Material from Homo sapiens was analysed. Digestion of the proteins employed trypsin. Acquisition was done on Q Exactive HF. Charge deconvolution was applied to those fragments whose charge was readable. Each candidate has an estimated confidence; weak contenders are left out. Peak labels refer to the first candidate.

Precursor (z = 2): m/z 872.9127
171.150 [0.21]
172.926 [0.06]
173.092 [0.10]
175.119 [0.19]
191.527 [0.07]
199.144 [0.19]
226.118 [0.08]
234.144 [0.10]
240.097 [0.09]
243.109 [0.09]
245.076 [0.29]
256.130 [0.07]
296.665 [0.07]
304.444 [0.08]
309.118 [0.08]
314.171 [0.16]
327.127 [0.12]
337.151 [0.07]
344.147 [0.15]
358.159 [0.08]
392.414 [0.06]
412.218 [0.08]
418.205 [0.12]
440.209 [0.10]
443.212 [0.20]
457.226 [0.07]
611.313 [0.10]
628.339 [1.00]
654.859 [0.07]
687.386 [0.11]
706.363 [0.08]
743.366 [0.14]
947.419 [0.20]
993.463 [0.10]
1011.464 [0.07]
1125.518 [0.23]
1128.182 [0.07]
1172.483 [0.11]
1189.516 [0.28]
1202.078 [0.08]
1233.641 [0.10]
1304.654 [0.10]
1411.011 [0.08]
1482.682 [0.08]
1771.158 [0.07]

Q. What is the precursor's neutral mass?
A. The m/z less the proton mass (1.00728), all multiplied by 2, is 1743.811 Da.

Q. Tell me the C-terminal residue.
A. Arginine, i.e. R.

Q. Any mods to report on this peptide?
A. Yes, modified as follows: oxidation on M9.

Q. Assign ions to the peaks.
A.
mz,ion
175.119,y1 +R
418.205,y3 +NE
628.339,y5 +PI
743.366,y6 +D
947.419,y8 +GM(+15.99)
1189.516,y10 +NQ
199.144,b2 +VV
314.171,b3 +D
443.212,b4 +E
611.313,y5-NH3
1125.518,y10-CH4SO
1172.483,y10-NH3
1482.682,y13-CH4SO
171.150,a2
243.109,NQ internal
245.076,DE internal
344.147,VDE internal
358.159,DEI internal
457.226,VDEI internal

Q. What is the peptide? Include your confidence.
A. VVDEINQGM(+15.99)DPINER (very high, 99%)